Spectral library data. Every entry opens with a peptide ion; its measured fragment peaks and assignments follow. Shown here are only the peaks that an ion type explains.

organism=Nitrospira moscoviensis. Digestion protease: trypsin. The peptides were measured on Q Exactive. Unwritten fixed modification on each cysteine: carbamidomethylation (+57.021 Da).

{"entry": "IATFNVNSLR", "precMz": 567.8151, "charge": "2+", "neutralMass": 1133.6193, "peaks": [
  {"mz": 86.0966, "intensity": 100, "annotation": "imm L/I"},
  {"mz": 702.3870, "intensity": 42, "annotation": "y6"},
  {"mz": 185.1276, "intensity": 40, "annotation": "b2"},
  {"mz": 157.1327, "intensity": 35, "annotation": "a2"},
  {"mz": 950.4988, "intensity": 32, "annotation": "y8"},
  {"mz": 221.1272, "intensity": 29, "annotation": "internal-TF-CO"},
  {"mz": 489.2758, "intensity": 24, "annotation": "y4"},
  {"mz": 849.4518, "intensity": 22, "annotation": "y7"},
  {"mz": 175.1183, "intensity": 19, "annotation": "y1"},
  {"mz": 588.3434, "intensity": 18, "annotation": "y5"},
  {"mz": 120.0801, "intensity": 18, "annotation": "imm F"},
  {"mz": 268.1643, "intensity": 11, "annotation": "b3-H2O"},
  {"mz": 249.1219, "intensity": 9, "annotation": "internal-TF"},
  {"mz": 173.0924, "intensity": 7, "annotation": "internal-AT"},
  {"mz": 375.2323, "intensity": 7, "annotation": "y3"},
  {"mz": 685.3568, "intensity": 6, "annotation": "y6-NH3"},
  {"mz": 472.2444, "intensity": 5, "annotation": "y4-NH3"},
  {"mz": 231.1112, "intensity": 5, "annotation": "internal-TF-H2O"},
  {"mz": 145.0963, "intensity": 4, "annotation": "internal-AT-CO"},
  {"mz": 832.4302, "intensity": 4, "annotation": "y7-NH3"},
  {"mz": 262.1165, "intensity": 4, "annotation": "internal-FN"},
  {"mz": 286.1754, "intensity": 4, "annotation": "b3"},
  {"mz": 158.0917, "intensity": 3, "annotation": "y1-NH3"},
  {"mz": 87.0556, "intensity": 3, "annotation": "imm N"}
]}
Probability correct: 0.99

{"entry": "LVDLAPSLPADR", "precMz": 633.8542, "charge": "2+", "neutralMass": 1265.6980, "peaks": [
  {"mz": 755.4009, "intensity": 100, "annotation": "y7"},
  {"mz": 328.1854, "intensity": 55, "annotation": "b3"},
  {"mz": 175.1185, "intensity": 52, "annotation": "y1"},
  {"mz": 185.1641, "intensity": 36, "annotation": "a2"},
  {"mz": 300.1538, "intensity": 25, "annotation": "internal-DLA"},
  {"mz": 458.2328, "intensity": 18, "annotation": "y4"},
  {"mz": 213.1587, "intensity": 18, "annotation": "b2"},
  {"mz": 158.0920, "intensity": 8, "annotation": "y1-NH3"}
]}
Probability correct: 0.99

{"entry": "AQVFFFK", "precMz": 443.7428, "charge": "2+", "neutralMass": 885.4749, "peaks": [
  {"mz": 120.0804, "intensity": 100, "annotation": "imm F"},
  {"mz": 200.1020, "intensity": 82, "annotation": "b2"},
  {"mz": 294.1795, "intensity": 65, "annotation": "y2"},
  {"mz": 183.0757, "intensity": 57, "annotation": "b2-NH3"},
  {"mz": 129.1018, "intensity": 48, "annotation": "y1-H2O"},
  {"mz": 147.1121, "intensity": 47, "annotation": "y1"},
  {"mz": 441.2479, "intensity": 38, "annotation": "y3"},
  {"mz": 84.0810, "intensity": 37, "annotation": "imm K-NH3"},
  {"mz": 588.3154, "intensity": 21, "annotation": "y4"},
  {"mz": 687.3831, "intensity": 21, "annotation": "y5"},
  {"mz": 72.0811, "intensity": 19, "annotation": "imm V"},
  {"mz": 130.0858, "intensity": 19, "annotation": "y1-NH3"},
  {"mz": 394.2096, "intensity": 13, "annotation": "internal-VFF"},
  {"mz": 172.1080, "intensity": 8, "annotation": "a2"},
  {"mz": 84.0447, "intensity": 8, "annotation": "imm Q-NH3"},
  {"mz": 276.1716, "intensity": 7, "annotation": "y2-H2O"},
  {"mz": 299.1708, "intensity": 7, "annotation": "b3"},
  {"mz": 101.0707, "intensity": 6, "annotation": "imm Q"},
  {"mz": 798.4088, "intensity": 6, "annotation": "y6-NH3"}
]}
Probability correct: 0.99